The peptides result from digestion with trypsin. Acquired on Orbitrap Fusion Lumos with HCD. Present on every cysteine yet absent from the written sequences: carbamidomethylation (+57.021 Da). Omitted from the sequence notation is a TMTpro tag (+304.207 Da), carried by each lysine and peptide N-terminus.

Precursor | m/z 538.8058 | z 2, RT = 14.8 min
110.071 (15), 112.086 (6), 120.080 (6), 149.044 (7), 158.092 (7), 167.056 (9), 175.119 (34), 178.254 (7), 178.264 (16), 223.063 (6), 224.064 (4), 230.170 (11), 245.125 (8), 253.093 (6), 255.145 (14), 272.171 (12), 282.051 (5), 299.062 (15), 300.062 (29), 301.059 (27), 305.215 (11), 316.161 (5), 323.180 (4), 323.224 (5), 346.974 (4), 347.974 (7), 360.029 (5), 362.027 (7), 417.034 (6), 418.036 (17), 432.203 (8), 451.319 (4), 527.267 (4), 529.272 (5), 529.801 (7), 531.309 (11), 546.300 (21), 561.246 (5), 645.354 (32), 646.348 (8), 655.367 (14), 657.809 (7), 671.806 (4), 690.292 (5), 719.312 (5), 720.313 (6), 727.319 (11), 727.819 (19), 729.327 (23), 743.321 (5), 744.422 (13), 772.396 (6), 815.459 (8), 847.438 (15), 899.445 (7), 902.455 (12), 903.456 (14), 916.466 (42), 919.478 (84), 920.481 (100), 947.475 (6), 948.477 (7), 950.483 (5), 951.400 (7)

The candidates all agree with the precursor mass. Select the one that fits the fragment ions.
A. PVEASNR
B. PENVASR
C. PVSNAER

Answer: B

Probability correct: 99%
Interpreted peaks:
112.086 → imm. R-NH3
158.092 → y1-NH3
175.119 → y1
245.125 → y2-NH3
305.215 → tag ion
316.161 → y3-NH3
529.272 → y5-NH3
529.801 → precursor-H2O^2+
531.309 → b2
546.300 → y5
645.354 → b3
744.422 → b4
815.459 → b5